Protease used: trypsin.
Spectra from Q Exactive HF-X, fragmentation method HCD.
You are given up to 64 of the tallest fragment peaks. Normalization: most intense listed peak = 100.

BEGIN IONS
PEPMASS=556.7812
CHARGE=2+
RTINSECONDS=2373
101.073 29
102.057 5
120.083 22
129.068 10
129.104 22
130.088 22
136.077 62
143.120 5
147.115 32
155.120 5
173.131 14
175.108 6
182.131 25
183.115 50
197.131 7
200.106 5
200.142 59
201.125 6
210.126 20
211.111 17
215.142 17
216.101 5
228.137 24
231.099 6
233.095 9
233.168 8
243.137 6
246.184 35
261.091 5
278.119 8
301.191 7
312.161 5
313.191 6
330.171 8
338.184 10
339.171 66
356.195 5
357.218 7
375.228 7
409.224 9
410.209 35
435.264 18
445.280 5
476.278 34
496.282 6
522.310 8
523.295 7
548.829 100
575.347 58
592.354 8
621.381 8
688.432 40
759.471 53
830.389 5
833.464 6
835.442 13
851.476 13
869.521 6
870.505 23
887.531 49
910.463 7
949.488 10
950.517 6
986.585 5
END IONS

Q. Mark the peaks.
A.
y1 +K 147.115
y4 +NAL 445.280
y5 +F 592.354
y7 +DQ 835.442
y8 +N 949.488
b2 +YN 278.119
y1-H2O 129.104
y1-NH3 130.088
y7-H2O++ 409.224
b2-NH3 261.091
imm(Q) 101.073
imm(F) 120.083
imm(Y) 136.077

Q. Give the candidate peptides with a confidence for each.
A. YNDQFNALK
ID confidence: secure
Also possible: n/a

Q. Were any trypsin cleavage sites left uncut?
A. Zero.